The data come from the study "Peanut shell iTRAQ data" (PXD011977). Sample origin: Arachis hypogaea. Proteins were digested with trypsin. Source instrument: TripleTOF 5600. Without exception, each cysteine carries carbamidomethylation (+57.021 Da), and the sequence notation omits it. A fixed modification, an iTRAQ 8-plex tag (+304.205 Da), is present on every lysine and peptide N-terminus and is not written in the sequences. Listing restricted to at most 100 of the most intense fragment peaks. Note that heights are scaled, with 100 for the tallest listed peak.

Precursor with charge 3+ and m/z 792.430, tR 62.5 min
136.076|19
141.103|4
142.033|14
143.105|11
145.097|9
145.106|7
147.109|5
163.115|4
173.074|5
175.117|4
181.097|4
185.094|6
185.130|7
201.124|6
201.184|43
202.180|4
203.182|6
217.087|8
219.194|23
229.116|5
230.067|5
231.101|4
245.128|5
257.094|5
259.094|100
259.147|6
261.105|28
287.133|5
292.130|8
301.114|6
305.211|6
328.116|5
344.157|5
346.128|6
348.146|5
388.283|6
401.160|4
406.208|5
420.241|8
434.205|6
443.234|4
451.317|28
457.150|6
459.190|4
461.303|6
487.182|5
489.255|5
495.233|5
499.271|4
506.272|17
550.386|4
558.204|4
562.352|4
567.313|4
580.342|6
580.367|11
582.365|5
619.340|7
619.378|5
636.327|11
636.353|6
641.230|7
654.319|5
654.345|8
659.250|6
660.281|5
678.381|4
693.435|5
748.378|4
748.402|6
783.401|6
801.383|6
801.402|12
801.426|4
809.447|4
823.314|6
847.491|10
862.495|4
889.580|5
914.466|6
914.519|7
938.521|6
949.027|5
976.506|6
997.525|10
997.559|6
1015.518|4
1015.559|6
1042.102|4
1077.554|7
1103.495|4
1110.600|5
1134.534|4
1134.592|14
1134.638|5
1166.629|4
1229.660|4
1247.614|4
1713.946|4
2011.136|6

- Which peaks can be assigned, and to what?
  175.117: y(1) +R; 506.272: y(4) +PFS; 748.402: y(6) +EL; 976.506: y(8) +EV; 1077.554: y(9) +T; 1134.592: y(10) +G; 420.241: b(1) +D; 567.313: b(2) +F; 654.345: b(3) +S; 801.402: b(4) +F; 1015.559: b(6) +LT; 245.128: y(2)-NH3; 489.255: y(4)-NH3; 1229.660: y(11)-H2O; 636.327: b(3)-H2O; 783.401: b(4)-H2O; 997.525: b(6)-H2O; 1110.600: b(7)-H2O

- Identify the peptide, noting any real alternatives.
    DFSFLTILGTEVELPFSR [99%]

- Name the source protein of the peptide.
  Protein TIC 214 (ycf1, A0A1C7D2B7), residues 870 to 887.